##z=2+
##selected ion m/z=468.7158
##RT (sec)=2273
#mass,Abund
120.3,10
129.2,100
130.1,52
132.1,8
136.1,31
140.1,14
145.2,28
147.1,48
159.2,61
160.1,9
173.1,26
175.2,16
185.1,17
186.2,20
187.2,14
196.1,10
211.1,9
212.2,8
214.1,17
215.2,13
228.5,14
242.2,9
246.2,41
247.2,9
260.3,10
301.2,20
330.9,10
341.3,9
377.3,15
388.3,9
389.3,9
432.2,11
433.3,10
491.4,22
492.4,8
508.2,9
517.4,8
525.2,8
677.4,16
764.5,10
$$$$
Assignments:
129.2,y1-H2O
145.2,a2
147.1,y1
159.2,imm(W)
173.1,b2
242.2,b3-H2O
246.2,y2
260.3,b3
377.3,y3
491.4,y4
492.4,y4 iso1
677.4,y5
764.5,y6
Interpretation: DGSWNMVK (confidence 99%)
Elemental formula: C40H61N11O13S
Residues whose order the peaks leave open: D1-G2

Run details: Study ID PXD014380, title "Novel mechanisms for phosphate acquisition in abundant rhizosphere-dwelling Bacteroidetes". This sample is of Flavobacterium sp. 316 origin. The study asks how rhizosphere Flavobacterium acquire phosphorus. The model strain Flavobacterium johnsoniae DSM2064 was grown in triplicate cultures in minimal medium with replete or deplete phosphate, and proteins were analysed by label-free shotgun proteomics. Conditions of this sample: strain: DSM2064 (UW101); treatment: phosphate replete; dose: 1.4 mM KH2PO4; medium: Minimal A medium with glucose. Digest: trypsin. Mass spectrometer: Orbitrap Fusion ETD. Fragment masses are of low resolution, good to about 0.5 m/z.